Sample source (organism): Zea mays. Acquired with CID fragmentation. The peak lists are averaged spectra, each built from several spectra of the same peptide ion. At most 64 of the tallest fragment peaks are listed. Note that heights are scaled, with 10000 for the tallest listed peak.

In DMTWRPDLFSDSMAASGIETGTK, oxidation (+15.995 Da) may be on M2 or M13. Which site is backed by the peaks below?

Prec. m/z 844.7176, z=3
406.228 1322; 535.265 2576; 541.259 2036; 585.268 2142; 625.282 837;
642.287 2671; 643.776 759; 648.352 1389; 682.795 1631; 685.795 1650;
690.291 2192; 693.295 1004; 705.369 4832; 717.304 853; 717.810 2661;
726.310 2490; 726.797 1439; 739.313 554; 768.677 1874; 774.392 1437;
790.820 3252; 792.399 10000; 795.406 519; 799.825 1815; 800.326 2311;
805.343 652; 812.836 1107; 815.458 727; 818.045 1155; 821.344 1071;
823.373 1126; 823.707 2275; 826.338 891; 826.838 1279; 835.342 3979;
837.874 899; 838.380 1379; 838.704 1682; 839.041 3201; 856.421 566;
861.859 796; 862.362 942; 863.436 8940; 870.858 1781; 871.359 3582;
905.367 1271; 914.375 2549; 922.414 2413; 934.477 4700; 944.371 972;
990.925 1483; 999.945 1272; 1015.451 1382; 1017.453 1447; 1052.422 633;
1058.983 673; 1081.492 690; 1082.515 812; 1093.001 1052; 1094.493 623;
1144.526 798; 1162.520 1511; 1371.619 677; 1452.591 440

Modified at M13: DMTWRPDLFSDSM[+15.9949]AASGIETGTK. y_13++ at 642.287, b_5 at 690.291 and b_12++ at 726.310 can be explained by M13 but not by M2.

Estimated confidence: 99%
Peaks accounted for: y_4 at 406.23; y_5 at 535.27; y_11++ at 541.26; b_10++ at 625.28; y_13++ at 642.29; y_6 at 648.35; b_11++ at 682.80; y_14++ at 685.80; b_5 at 690.29; y_7 at 705.37; b_12-H2O++ at 717.30; b_12-NH3++ at 717.81; b_12++ at 726.31; y_8-H2O at 774.39; b_13-H2O++ at 790.82; y_8 at 792.40; b_13++ at 799.83; b_13++ isotope at 800.33; prec-CH4SO+++ at 823.37; prec-CH4SO+++ isotope at 823.71; b_14-H2O++ at 826.34; b_14-NH3++ at 826.84; b_14++ at 835.34; prec-H2O+++ at 838.70; prec-NH3+++ at 839.04; b_15-H2O++ at 861.86; b_15-NH3++ at 862.36; y_9 at 863.44; b_15++ at 870.86; b_15++ isotope at 871.36; b_16-H2O++ at 905.37; b_16++ at 914.38; y_10 at 934.48; b_18-NH3++ at 990.93; y_19++ at 999.95; b_8 at 1015.45; y_11 at 1081.49; y_20++ at 1093.00; b_9-H2O at 1144.53; b_9 at 1162.52